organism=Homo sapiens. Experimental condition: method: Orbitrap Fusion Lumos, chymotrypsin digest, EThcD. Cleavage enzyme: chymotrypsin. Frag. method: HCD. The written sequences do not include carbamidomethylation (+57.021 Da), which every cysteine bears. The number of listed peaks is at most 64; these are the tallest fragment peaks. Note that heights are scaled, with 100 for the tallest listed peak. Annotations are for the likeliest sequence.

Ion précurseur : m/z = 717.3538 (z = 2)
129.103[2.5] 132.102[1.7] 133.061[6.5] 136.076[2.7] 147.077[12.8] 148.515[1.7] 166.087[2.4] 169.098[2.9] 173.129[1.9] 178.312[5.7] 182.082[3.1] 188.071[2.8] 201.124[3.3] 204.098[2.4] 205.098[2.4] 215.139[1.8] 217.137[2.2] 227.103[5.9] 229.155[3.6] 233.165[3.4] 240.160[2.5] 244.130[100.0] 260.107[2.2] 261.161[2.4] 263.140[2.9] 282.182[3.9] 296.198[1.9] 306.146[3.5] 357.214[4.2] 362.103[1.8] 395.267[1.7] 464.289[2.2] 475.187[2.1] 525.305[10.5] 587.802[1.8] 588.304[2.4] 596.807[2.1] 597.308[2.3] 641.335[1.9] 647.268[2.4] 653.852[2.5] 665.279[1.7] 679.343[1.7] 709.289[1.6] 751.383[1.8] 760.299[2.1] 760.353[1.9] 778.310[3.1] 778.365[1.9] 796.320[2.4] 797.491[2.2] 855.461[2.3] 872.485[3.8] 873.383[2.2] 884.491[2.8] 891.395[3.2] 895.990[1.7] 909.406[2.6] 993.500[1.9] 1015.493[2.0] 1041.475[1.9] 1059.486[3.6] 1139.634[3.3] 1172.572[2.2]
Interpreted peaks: 147.077 (y1), 169.098 (int(PA)), 173.129 (int(SL-CO)), 201.124 (int(SL)), 217.137 (a2), 227.103 (y2-NH3), 244.130 (y2), 282.182 (int(LPA)), 357.214 (y3), 362.103 (int(MDD)), 395.267 (int(LPAL)), 475.187 (b4), 525.305 (y5), 709.289 (b6), 778.310 (b7-H2O), 796.320 (b7), 891.395 (b8-H2O), 909.406 (b8), 1059.486 (b10-H2O), 1172.572 (b11-H2O)
What it could be:
* LMDDFSSLPALPQ (0.99)
Mods: none; Calculated monoisotopic mass: 1432.6908 Da; Mass error: +1.6 ppm; Bond coverage: 7 of 12; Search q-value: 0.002; Protein match: Collagen alpha-3(VI) chain (COL6A3, P12111); Organism: Homo sapiens; Termini: one end was not made by the enzyme